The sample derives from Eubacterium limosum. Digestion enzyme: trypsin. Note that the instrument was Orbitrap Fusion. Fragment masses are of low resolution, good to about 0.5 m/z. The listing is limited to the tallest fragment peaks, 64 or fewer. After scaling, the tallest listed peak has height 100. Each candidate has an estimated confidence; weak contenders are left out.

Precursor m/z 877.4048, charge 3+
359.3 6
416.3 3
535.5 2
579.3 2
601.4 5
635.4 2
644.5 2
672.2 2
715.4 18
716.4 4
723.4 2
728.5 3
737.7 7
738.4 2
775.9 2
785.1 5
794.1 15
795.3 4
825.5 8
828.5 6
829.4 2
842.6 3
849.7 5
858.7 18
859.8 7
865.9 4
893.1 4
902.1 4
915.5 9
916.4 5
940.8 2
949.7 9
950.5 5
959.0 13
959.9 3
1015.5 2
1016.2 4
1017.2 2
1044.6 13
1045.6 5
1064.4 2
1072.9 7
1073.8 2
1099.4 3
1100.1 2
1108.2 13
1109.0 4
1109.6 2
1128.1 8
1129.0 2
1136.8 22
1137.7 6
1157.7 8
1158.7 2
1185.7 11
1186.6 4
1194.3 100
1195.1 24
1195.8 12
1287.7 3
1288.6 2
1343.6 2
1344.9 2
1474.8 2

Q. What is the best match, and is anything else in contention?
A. IHLSDAC(cam)GSQSMWIESLNNAGDPK, high

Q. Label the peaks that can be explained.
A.
* 359.3 = y3
* 416.3 = y4
* 601.4 = y6
* 635.4 = b12-H2O^2+
* 644.5 = b12^2+
* 715.4 = y7
* 716.4 = y7 iso1
* 794.1 = b14^2+
* 828.5 = y8
* 829.4 = y8 iso1
* 858.7 = b15^2+
* 902.1 = b16^2+
* 915.5 = y9
* 916.4 = y9 iso1
* 949.7 = b17-H2O^2+
* 1015.5 = b18^2+
* 1044.6 = y10
* 1045.6 = y10 iso1
* 1108.2 = b20^2+
* 1136.8 = b21^2+
* 1157.7 = y11
* 1158.7 = y11 iso1
* 1194.3 = b22^2+
* 1287.7 = b12
* 1288.6 = b12 iso1
* 1474.8 = y13

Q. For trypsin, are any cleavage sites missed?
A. No site was missed.